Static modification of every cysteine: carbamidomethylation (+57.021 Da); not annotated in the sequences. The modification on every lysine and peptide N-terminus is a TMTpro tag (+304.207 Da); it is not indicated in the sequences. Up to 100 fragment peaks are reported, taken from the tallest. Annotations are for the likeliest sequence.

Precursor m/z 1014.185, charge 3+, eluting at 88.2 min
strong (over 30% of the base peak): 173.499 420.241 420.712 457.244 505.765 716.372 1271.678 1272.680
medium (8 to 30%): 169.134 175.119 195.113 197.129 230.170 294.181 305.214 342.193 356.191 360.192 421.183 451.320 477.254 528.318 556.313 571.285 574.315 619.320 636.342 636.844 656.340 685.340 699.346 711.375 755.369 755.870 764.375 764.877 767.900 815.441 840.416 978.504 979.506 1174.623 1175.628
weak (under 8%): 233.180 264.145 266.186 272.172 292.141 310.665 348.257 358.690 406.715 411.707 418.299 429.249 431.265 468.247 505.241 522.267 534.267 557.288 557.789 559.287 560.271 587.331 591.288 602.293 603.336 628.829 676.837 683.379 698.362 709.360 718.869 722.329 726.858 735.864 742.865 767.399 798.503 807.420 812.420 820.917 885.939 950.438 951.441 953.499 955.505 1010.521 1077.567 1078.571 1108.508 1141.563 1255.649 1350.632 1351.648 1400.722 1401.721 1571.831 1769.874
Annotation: 716.372 is y6, 420.241 is b1, 505.765 is b7²⁺, 1272.680 is y11 iso1, 1271.678 is y11, 457.244 is internal PPVY, 420.712 is b5²⁺, 571.285 is b8²⁺, 356.191 is b4²⁺, 636.844 is y11²⁺ iso1, 636.342 is y11²⁺, 619.320 is y5, 556.313 is internal PPVYV, 294.181 is internal PPV, 764.877 is b12²⁺ iso1, 477.254 is b6²⁺, 699.346 is y6-NH3, 197.129 is internal PV, 305.214 is whole tag, 685.340 is b10²⁺, 169.134 is internal PV-CO, 574.315 is b3, 979.506 is y8 iso1, 978.504 is y8, 360.192 is internal PVY, 1175.628 is y10 iso1, 840.416 is b5, 711.375 is b4, 1174.623 is y10, 755.870 is b12-H2O²⁺ iso1, 815.441 is y7, 421.183 is internal PGHE, 755.369 is b12-H2O²⁺, 764.375 is b12²⁺, 195.113 is internal PP, 175.119 is y1, 602.293 is y5-NH3, 953.499 is b6, 591.288 is internal PGHELG, 522.267 is y4, 726.858 is b11-H2O²⁺, 683.379 is a4, 1401.721 is y12 iso1, 505.241 is y4-NH3, 1010.521 is b7, 534.267 is internal PGHEL, 411.707 is b5-H2O²⁺, 735.864 is b11²⁺, 292.141 is internal PGH, 812.420 is a5, 1141.563 is b8, 820.917 is b13²⁺, 358.690 is y6²⁺, 1769.874 is b14, 698.362 is y6-H2O, 1400.722 is y12, 468.247 is b6-H2O²⁺, 1077.567 is y9
Peptide candidates:
- DPGHELGMLDTGLEPPVYVPPPSYR: very strong, 99%
Modified residues: only the fixed ones
Calculated monoisotopic mass: 3039.5336 Da
Bond coverage: 20 of 24
Protein: RCG45278, isoform CRA_a (Jcad, A6K9F8)
Residues: 335-359

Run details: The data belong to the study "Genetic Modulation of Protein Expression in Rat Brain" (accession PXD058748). Sample origin: Rattus norvegicus. Recorded for this sample: material: whole brain. For digestion, trypsin was used. The peptide ions were fragmented by HCD; the mass spectrometer was Orbitrap Fusion.